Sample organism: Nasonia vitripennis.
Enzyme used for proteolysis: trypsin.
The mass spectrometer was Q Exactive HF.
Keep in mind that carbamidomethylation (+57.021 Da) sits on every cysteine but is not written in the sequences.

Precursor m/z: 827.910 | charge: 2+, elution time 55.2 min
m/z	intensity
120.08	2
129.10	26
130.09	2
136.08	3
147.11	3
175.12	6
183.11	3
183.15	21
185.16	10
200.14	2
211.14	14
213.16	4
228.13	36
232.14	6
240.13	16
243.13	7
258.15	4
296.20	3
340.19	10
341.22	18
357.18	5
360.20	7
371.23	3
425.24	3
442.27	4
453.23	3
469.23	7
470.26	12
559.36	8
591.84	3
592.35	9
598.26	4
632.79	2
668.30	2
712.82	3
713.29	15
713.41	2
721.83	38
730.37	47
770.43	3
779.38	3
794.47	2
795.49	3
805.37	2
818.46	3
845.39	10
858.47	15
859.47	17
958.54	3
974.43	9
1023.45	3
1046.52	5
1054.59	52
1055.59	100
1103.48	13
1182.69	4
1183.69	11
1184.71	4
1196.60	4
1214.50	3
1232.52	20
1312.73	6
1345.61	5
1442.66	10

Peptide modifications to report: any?
None to report.

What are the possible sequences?
IVPLEEEDPCIQGR
Conf.: 0.99
Runners-up: n/a

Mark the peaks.
175.12 → y1
185.16 → a2
213.16 → b2
232.14 → y2
340.19 → PLE internal
360.20 → y3
469.23 → PLEE internal
713.29 → PLEEED internal
721.83 → y12^2
730.37 → y6
845.39 → y7
974.43 → y8
1103.48 → y9
1232.52 → y10
1345.61 → y11
1442.66 → y12
Likely interfering peptide: LNLEKPVPSDIAISR/2 at m/z 826.47, with b2 228.13, b3 341.22, b4 470.26, y5 559.36, b7 794.47, y8 858.47, y10 1054.59, y11 1182.69